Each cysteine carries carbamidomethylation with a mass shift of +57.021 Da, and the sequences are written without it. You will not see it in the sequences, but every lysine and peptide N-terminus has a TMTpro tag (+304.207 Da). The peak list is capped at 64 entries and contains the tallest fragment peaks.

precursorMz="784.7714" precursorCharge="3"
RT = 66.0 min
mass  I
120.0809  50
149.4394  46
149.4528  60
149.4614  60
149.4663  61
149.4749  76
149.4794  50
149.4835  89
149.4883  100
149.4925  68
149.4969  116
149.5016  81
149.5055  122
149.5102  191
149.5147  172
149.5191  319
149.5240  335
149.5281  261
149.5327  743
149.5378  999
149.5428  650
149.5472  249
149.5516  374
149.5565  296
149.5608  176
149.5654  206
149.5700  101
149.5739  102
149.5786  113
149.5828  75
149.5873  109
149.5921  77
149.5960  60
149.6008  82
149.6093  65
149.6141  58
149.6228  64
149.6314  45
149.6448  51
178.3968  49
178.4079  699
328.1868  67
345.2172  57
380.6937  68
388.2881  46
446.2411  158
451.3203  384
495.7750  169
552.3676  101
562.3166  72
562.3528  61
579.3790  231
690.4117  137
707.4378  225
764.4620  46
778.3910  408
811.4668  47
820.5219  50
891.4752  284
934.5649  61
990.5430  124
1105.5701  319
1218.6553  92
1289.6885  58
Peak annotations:
LVD internal: 328.1868
y_1: 451.3203
b_2: 562.3166
y_2-NH3: 562.3528
y_2: 579.3790
y_3-NH3: 690.4117
y_3: 707.4378
b_4: 778.3910
y_4: 820.5219
b_5: 891.4752
y_5: 934.5649
b_6: 990.5430
b_7: 1105.5701
b_8: 1218.6553
b_9: 1289.6885
Best candidate: EQSELVDLAENIQQK (almost certain, 99%)
Chemical formula: C89[13C]14H172N22[15N]4O35 | Theoretical neutral mass: 2351.2829 Da | Matched intensity: 23% | From protein: Conserved oligomeric Golgi complex subunit 3 (COG3, Q96JB2) | Position in protein: 182-196 | Stretches of unproven order: E1-Q2, S3-E4

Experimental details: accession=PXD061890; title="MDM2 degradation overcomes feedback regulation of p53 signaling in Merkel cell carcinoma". Sample: Homo sapiens. Protein cleavage by trypsin. The mass spectrometer used was Orbitrap Fusion Lumos, with HCD as the fragmentation method.